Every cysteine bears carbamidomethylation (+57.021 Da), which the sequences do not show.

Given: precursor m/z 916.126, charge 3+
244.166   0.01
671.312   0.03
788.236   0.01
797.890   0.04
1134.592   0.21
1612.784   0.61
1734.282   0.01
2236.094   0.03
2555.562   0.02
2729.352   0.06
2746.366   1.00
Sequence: QRQEEPPPGPQRPDPPASAAAGPGNPK [0.60]; another sequence or form [0.40]
Observed mass: 2745.356 Da
Peak annotations:
244.166 → y_2
671.312 → b_5
797.890 → b_14-H2O^2
1134.592 → y_13
1612.784 → b_14
2746.366 → p

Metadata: Sample from Mus musculus. The study identifies RNA sequence elements in mouse 3′ UTRs that direct transcripts to neurites, using a massively parallel reporter assay in neuronal cell lines. Proteins binding the identified localization elements were found by pull-down with desthiobiotinylated RNA probes from lysates of differentiated CAD or N2a cells, followed by LC-MS/MS. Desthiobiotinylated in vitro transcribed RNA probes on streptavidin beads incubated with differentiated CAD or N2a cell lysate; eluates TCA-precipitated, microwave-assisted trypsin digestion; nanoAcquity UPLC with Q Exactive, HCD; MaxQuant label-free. Conditions of this sample: material: RNA pull-down eluate from differentiated neuronal cell lysate; extract: desthiobiotinylated RNA affinity purification. Digest: trypsin. MS/MS acquired on Q Exactive HF. Processing: isotope clusters collapsed and converted to charge 1; other peaks left as measured.